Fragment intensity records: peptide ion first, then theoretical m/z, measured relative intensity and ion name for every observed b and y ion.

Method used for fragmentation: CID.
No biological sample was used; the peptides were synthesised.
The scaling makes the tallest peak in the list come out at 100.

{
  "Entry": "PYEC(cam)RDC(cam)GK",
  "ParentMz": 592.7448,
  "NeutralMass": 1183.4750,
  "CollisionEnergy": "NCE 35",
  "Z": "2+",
  "mz": [204.134,240.100,261.123,318.150,364.165,390.166,398.165,411.166,479.192,491.181,519.692,544.218,550.197,635.293,706.298,795.324,821.325,924.366,981.355,1038.377,1087.430],
  "h": [11.7,3.8,15.3,4.0,71.0,7.7,5.6,1.1,4.0,9.0,28.2,38.3,27.1,8.2,9.1,9.9,100.0,22.6,29.3,57.6,3.0],
  "ion": ["y2","y4^2","b2","y5^2","y3","b3","y6^2","b6^2","y4","b7^2","b8^2","y8^2","b4","y5","b5","y6","b6","y7","b7","b8","y8"]
}

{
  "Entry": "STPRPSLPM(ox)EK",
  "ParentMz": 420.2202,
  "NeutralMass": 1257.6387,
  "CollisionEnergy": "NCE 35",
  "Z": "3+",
  "mz": [147.113,189.087,212.099,260.625,270.150,276.155,286.140,317.167,360.683,370.208,423.191,442.241,487.260,492.253,520.244,535.787,556.774,586.311,626.326,633.328,720.360,739.410,817.412,836.462,983.498],
  "h": [0.5,15.1,0.1,4.1,0.1,0.5,0.1,0.2,0.1,2.0,0.1,0.4,0.5,0.3,7.6,100.0,1.2,0.3,0.2,0.1,0.1,0.3,0.2,0.1,0.1],
  "ion": ["y1","b2","y3^2","y4^2","b5^2","y2","b3","y5^2","y6^2","b7^2","y3","b4","y8^2","b9^2","y4","y9^2","b10^2","y10^2","b6","y5","y6","b7","y7","b8","b9"]
}

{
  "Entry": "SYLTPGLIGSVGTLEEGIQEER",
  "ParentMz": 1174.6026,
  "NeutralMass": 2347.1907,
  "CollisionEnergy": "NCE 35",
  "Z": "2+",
  "mz": [364.187,433.204,465.234,561.263,562.287,619.309,630.807,674.347,680.341,723.857,731.368,732.393,752.368,808.910,845.477,860.411,865.452,893.963,902.498,942.489,989.453,989.530,993.013,1049.555,1088.599,1102.537,1203.585,1246.668,1260.607,1359.675,1359.752,1446.707,1488.794,1503.729,1616.813,1617.837,1674.859,1729.897,1786.918,1787.943,1883.971,1916.001,1985.019],
  "h": [1.3,1.0,3.0,8.5,2.8,0.3,0.5,3.9,0.2,1.8,10.6,8.7,2.4,2.5,11.8,12.4,0.3,0.9,3.2,100.0,19.0,19.0,33.3,5.6,14.2,10.2,7.9,5.0,50.2,15.5,15.5,13.2,5.0,61.2,16.1,9.4,2.4,2.6,3.0,5.8,21.8,1.1,3.5],
  "ion": ["b3","y3","b4","y4","b5","b6","y11^2","y5","y12^2","y13^2","y6","b7","y14^2","y15^2","b8","y7","y16^2","y17^2","b9","y18^2","y8","b10","y19^2","y20^2","b11","y9","y10","b13","y11","y12","b14","y13","b15","y14","y15","b16","b17","y16","y17","b18","y18","b19","y19"]
}

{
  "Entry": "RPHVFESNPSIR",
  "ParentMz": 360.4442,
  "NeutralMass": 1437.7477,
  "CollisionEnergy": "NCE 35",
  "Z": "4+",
  "mz": [127.584,131.078,144.605,164.101,175.119,188.121,196.114,213.124,236.648,245.648,254.161,256.138,285.149,288.203,293.669,319.182,323.163,337.185,375.235,384.525,395.872,401.706,422.219,427.219,428.223,472.288,475.241,484.241,490.288,532.767,576.283,586.331,593.304,637.357,641.831,673.363,766.399,853.432],
  "h": [0.1,0.3,0.3,0.1,3.6,0.3,1.3,1.4,100.0,4.3,80.9,1.8,4.2,20.8,2.1,2.0,14.3,2.3,37.1,74.6,13.7,1.1,1.2,23.5,3.9,37.6,36.1,59.7,8.9,0.7,0.5,0.2,0.2,0.3,0.1,0.1,0.3,0.5],
  "ion": ["b2^2","b3^3","y2^2","b4^3","y1","y3^2","b3^2","b5^3","y4^2","b4^2","b2","b6^3","b7^3","y2","y5^2","b5^2","b8^3","y6^2","y3","b10^3","y10^3","y7^2","b11^3","b7^2","y11^3","y4","y8^2","b8^2","b4","b9^2","b10^2","y5","y10^2","b5","y11^2","y6","b6","b7"]
}

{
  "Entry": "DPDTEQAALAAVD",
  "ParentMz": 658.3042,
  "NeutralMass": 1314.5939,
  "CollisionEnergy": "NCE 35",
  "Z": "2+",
  "mz": [213.087,233.113,304.150,328.114,375.187,429.162,488.271,558.204,559.309,630.346,686.263,757.300,758.404,828.337,887.447,941.421,988.495,1012.458,1083.495,1103.521,1182.564],
  "h": [0.9,3.1,1.9,1.2,4.8,3.3,8.6,6.5,6.9,100.0,1.4,4.9,2.0,6.1,1.0,5.7,1.1,5.5,11.8,0.6,0.1],
  "ion": ["b2","y2","y3","b3","y4","b4","y5","b5","y6","y7","b6","b7","y8","b8","y9","b9","y10","b10","b11","y11","b12"]
}

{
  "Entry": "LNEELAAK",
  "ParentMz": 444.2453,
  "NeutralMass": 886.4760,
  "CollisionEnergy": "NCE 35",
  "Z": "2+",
  "mz": [147.113,201.639,218.150,228.134,266.160,289.187,330.682,357.177,387.703,402.271,486.219,531.314,599.304,660.356,670.341,741.378,774.399],
  "h": [5.2,2.4,8.6,31.2,0.3,15.5,1.2,9.3,7.4,18.3,3.7,22.2,2.7,100.0,3.3,3.9,30.1],
  "ion": ["y1","y4^2","y2","b2","y5^2","y3","y6^2","b3","y7^2","y4","b4","y5","b5","y6","b6","b7","y7"]
}

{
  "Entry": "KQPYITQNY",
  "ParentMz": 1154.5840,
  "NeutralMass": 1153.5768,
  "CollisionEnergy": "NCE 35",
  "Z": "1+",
  "mz": [354.214,424.183,517.277,525.230,630.361,638.314,731.409,801.378,859.467,898.430,973.510,1026.489],
  "h": [0.4,1.6,3.1,5.8,15.4,3.5,7.7,1.0,15.8,100.0,19.2,9.4],
  "ion": ["b3","y3","b4","y4","b5","y5","b6","y6","b7","y7","b8","y8"]
}

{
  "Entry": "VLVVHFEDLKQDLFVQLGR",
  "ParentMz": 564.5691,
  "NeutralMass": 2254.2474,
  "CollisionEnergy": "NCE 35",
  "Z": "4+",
  "mz": [173.116,175.119,213.160,232.140,237.145,286.679,312.228,345.224,348.216,360.214,394.229,401.900,411.297,412.737,439.594,470.250,473.283,474.269,475.258,477.937,548.355,561.975,569.974,572.352,590.840,602.346,615.660,637.684,648.683,658.888,681.706,694.386,695.424,712.383,716.401,719.400,719.420,768.925,780.923,824.466,832.504,854.457,922.986,939.493,947.531,956.022,972.521,1012.564,1052.578,1075.589,1078.597,1180.672],
  "h": [0.8,2.1,14.4,16.2,5.0,20.0,2.6,38.2,2.4,15.1,0.9,1.5,1.7,1.4,1.7,4.5,100.0,31.2,6.2,3.3,17.1,0.1,0.6,35.8,4.3,8.2,7.2,1.4,17.9,10.5,2.5,5.3,6.9,7.1,5.6,45.9,45.9,95.9,14.4,5.9,1.5,3.2,0.6,3.8,1.2,25.0,0.6,0.1,20.2,0.2,0.1,0.2],
  "ion": ["y3^2","y1","b2","y2","y4^2","y5^2","b3","y3","b6^2","y6^2","b10^3","y10^3","b4","b7^2","y11^3","b8^2","y4","y8^2","b12^3","y12^3","b5","b14^3","y14^3","y5","b10^2","y10^2","y15^3","b16^3","y16^3","y11^2","y17^3","b18^3","b6","b12^2","y12^2","y18^3","y6","b13^2","y13^2","b7","y7","y14^2","y15^2","b8","y8","b16^2","y16^2","b17^2","b9","y9","y18^2","b10"]
}

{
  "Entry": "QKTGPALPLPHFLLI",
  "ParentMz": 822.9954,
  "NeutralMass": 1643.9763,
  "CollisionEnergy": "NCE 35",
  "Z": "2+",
  "mz": [245.186,257.161,358.208,358.270,397.232,415.230,475.297,502.300,505.338,512.283,567.358,583.320,615.884,642.397,644.364,644.395,696.404,700.906,739.450,757.448,793.457,852.534,906.541,949.587,1003.594,1062.671,1133.708,1140.652,1230.761,1287.721,1287.782,1388.830,1400.805,1513.889,1516.925],
  "h": [2.4,1.1,3.8,3.8,3.4,1.5,1.4,12.6,5.9,1.5,3.6,3.1,2.9,5.1,21.7,21.7,17.9,71.9,68.4,86.7,6.2,2.8,13.5,100.0,1.8,25.0,2.5,10.2,13.7,15.9,15.9,21.2,2.1,0.1,0.3],
  "ion": ["y2","b2","b3","y3","b8^2","b4","y8^2","b10^2","y4","b5","y10^2","b6","y11^2","y5","b12^2","y12^2","b7","b13^2","y6","b14^2","b8","y7","b9","y8","b10","y9","y10","b11","y11","b12","y12","y13","b13","b14","y14"]
}